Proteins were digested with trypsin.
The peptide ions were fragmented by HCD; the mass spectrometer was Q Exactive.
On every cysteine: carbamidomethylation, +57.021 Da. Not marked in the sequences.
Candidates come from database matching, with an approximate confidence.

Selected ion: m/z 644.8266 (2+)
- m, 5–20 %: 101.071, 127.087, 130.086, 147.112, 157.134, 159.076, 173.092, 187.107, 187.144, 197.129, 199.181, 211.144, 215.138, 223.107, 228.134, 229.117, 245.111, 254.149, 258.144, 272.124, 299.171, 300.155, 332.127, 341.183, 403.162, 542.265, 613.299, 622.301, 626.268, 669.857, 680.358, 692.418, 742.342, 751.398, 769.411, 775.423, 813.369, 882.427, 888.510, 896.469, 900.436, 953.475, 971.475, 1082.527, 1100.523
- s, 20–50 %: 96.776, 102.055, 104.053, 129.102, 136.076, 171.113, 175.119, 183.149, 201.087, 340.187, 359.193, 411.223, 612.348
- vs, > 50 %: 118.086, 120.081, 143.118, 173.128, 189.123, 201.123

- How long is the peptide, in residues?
  Length: 13 residues.

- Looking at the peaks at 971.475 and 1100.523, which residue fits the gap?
  The spacing comes out at 129.048. That corresponds to glutamate (E), residue mass 129.043.

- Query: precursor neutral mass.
  The m/z less the proton mass (1.00728), all multiplied by 2, is 1287.639 Da.

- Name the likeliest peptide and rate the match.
  SLGTPLEAMAEAV
Probability: 99%

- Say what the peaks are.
  102.055  Imm-E
104.053  Imm-M
118.086  y1
171.113  y2-18
173.128  a2
189.123  y2
201.123  b2
258.144  b3
272.124  internal AEA
300.155  y3-18
332.127  internal EAM
340.187  internal PLE
341.183  b4-18
359.193  b4
403.162  internal EAMA
411.223  internal PLEA
542.265  internal PLEAM
613.299  internal PLEAMA
680.358  b7-18
751.398  b8-18
769.411  b8
882.427  b9-18
900.436  b9
953.475  b10-18
971.475  b10
1082.527  b11-18
1100.523  b11

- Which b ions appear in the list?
  b2, b3, b4, b8, b9, b10 and b11.

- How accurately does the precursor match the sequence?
  The error is +0.5 ppm, given a calculated m/z of 644.8263.